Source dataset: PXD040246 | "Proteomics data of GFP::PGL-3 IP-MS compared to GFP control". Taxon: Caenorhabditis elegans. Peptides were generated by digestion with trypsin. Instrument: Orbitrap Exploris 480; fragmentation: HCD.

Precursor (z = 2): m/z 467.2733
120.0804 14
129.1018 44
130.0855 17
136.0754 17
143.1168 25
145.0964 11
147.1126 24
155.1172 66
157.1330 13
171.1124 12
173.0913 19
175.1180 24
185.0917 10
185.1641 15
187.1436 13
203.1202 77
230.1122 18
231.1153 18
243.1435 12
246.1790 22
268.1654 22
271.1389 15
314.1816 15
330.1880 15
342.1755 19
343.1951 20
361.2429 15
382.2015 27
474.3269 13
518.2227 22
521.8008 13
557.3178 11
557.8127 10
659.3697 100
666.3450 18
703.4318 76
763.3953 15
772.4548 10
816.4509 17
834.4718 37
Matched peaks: 203.1202 -> a2, 703.4318 -> y6, 129.1018 -> y1-H2O, 834.4718 -> y7, 147.1126 -> y1, 343.1951 -> int(TQI), 231.1153 -> b2, 130.0855 -> y1-NH3, 361.2429 -> y3, 474.3269 -> y4
Putative peptide: VMTQILTK, probability 99%
PTMs: none
Formula: C41H76N10O12S
Precursor error: -4.8 ppm
Backbone bonds with an ion: 5 of 7
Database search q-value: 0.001